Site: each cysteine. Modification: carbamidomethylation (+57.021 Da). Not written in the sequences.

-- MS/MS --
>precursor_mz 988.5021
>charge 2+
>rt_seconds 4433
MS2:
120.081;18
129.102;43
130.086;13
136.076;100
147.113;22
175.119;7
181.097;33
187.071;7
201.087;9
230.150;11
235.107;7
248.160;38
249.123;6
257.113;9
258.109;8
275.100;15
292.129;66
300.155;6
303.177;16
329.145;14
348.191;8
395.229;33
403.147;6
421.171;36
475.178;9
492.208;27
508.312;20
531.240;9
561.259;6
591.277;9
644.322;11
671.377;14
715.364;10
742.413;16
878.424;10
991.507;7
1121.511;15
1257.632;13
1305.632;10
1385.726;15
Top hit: YQEAVKDESAIAYLFTK
Reliability: very high
Modified residues: none
Calculated mass: 1974.9939 Da
Precursor error: -2.1 ppm
Intensity explained: 84%
Cleavages seen: 12 of 16
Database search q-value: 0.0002
From protein: Oligopeptide/dipeptide ABC transporter, peptide-binding protein (TDE_1273, Q73N82)
Residues: 484-500
Residues the ladder does not order: Y1-Q2, D7-A10
Assigned peaks: 136.076 (imm(Y)) | 292.129 (b2) | 129.102 (y1-H2O) | 248.160 (y2) | 421.171 (b3) | 395.229 (y3) | 492.208 (b4) | 147.113 (y1) | 508.312 (y4) | 120.081 (imm(F)) | 742.413 (y6) | 275.100 (b2-NH3) | 1121.511 (b10) | 1385.726 (y12) | 329.145 (int QEA) | 671.377 (y5) | 130.086 (y1-NH3) | 1257.632 (y11) | 230.150 (y2-H2O) | 1305.632 (b12) | 201.087 (int EA) | 475.178 (b4-NH3) | 591.277 (b5) | 258.109 (int QE) | 348.191 (int IAY) | 235.107 (int AY) | 300.155 (int EAV) | 249.123 (int FT) | 561.259 (b10++) | 403.147 (int DESA)

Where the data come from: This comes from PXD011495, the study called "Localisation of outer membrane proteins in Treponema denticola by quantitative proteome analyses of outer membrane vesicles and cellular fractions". Derived from Treponema denticola ATCC 35405. Recorded for this sample: strain: ATCC 35405. The proteins underwent trypsin digestion. These spectra were measured on Q Exactive.